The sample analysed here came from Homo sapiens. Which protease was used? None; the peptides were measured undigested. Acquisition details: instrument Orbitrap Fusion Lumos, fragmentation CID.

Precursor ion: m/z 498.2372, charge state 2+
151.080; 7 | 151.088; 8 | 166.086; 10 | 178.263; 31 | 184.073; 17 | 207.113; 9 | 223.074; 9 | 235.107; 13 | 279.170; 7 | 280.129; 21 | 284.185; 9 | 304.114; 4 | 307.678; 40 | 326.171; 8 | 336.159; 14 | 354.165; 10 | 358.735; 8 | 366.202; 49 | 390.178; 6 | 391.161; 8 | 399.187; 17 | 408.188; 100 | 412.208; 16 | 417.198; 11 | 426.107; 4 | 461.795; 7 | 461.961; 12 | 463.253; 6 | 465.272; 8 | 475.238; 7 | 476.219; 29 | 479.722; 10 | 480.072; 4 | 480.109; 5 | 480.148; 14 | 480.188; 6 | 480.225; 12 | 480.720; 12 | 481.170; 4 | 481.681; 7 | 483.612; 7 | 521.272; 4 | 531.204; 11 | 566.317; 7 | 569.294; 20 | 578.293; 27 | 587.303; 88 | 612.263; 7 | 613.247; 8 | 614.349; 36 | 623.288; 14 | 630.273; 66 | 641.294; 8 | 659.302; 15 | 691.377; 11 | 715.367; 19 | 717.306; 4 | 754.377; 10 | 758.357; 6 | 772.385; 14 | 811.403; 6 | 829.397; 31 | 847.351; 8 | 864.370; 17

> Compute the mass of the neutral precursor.
994.460 Da, obtained as 2 × (m/z − 1.00728).

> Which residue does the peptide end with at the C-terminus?
L/I, leucine or isoleucine.

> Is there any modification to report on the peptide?
No, nothing to report.

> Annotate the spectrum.
279.170 → y2 +FL
366.202 → y3 +S
465.272 → y4 +V
566.317 → y5 +T
531.204 → b5
630.273 → b6 +V
717.306 → b7 +S
864.370 → b8 +F
612.263 → b6-H2O
613.247 → b6-NH3
847.351 → b8-NH3

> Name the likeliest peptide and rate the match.
1. AEDNTVSFL - confident
Probable second peptide in the scan: SESIGLQNF, 2+, precursor 497.75. Ions: y1 166.086, y2 280.129, b3 304.114, y3 408.188, b4 417.198, y4 521.272, y5 578.293, b6 587.303, y6 691.377